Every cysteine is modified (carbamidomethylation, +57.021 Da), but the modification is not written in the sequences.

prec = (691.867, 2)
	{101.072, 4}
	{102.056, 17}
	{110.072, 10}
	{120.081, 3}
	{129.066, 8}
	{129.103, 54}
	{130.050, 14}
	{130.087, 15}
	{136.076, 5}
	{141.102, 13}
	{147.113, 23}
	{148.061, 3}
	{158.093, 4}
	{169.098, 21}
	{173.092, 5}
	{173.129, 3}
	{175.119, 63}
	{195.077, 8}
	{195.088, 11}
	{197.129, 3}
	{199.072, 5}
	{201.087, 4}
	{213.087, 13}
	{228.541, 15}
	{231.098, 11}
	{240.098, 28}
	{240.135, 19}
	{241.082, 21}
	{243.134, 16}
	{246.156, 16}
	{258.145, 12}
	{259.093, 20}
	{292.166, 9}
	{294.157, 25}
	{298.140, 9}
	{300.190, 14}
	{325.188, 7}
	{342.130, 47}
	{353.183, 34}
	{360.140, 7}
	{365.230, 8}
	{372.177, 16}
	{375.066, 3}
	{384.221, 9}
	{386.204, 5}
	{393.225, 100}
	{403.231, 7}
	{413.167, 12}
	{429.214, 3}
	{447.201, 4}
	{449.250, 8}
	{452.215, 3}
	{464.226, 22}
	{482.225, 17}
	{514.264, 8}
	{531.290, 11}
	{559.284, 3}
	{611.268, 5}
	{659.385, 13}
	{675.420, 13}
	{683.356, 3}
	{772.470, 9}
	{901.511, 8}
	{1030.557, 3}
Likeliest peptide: [Gln->pyro-Glu]-QQLEELKQQQK [99%]
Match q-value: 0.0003
From protein: Guanine nucleotide-binding protein-like 3 (Gnl3, Q8CI11)
Residues: 69-79
Species: Mus musculus
Neutral mass: 1381.719 Da
Identified fragments:
	{101.072, 4} <imm(Q)>
	{102.056, 17} <imm(E)>
	{110.072, 10} <?>
	{120.081, 3} <?>
	{129.066, 8} <?>
	{129.103, 54} <y1-H2O+>
	{130.050, 14} <?>
	{130.087, 15} <y1-NH3+>
	{136.076, 5} <?>
	{141.102, 13} <?>
	{147.113, 23} <y1+>
	{148.061, 3} <?>
	{158.093, 4} <?>
	{169.098, 21} <?>
	{173.092, 5} <?>
	{173.129, 3} <?>
	{175.119, 63} <?>
	{195.077, 8} <?>
	{195.088, 11} <?>
	{197.129, 3} <?>
	{199.072, 5} <?>
	{201.087, 4} <?>
	{213.087, 13} <?>
	{228.541, 15} <?>
	{231.098, 11} <?>
	{240.098, 28} <b2+>
	{240.135, 19} <?>
	{241.082, 21} <?>
	{243.134, 16} <?>
	{246.156, 16} <?>
	{258.145, 12} <y2-NH3+>
	{259.093, 20} <?>
	{292.166, 9} <?>
	{294.157, 25} <?>
	{298.140, 9} <?>
	{300.190, 14} <?>
	{325.188, 7} <a3+>
	{342.130, 47} <?>
	{353.183, 34} <b3+>
	{360.140, 7} <?>
	{365.230, 8} <?>
	{372.177, 16} <internal LEE>
	{375.066, 3} <?>
	{384.221, 9} <?>
	{386.204, 5} <y3-NH3+>
	{393.225, 100} <?>
	{403.231, 7} <y3+>
	{413.167, 12} <?>
	{429.214, 3} <?>
	{447.201, 4} <?>
	{449.250, 8} <?>
	{452.215, 3} <?>
	{464.226, 22} <?>
	{482.225, 17} <b4+>
	{514.264, 8} <y4-NH3+>
	{531.290, 11} <y4+>
	{559.284, 3} <?>
	{611.268, 5} <b5+>
	{659.385, 13} <y5+>
	{675.420, 13} <?>
	{683.356, 3} <precursor-NH3++>
	{772.470, 9} <y6+>
	{901.511, 8} <y7+>
	{1030.557, 3} <y8+>

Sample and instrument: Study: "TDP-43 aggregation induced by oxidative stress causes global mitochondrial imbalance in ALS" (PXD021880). Biological source: Mus musculus. For digestion, trypsin was used. The instrument in this experiment was Q Exactive HF. Peaks come from MaxQuant's processed lists, in which most multiply charged fragments are given as 1+.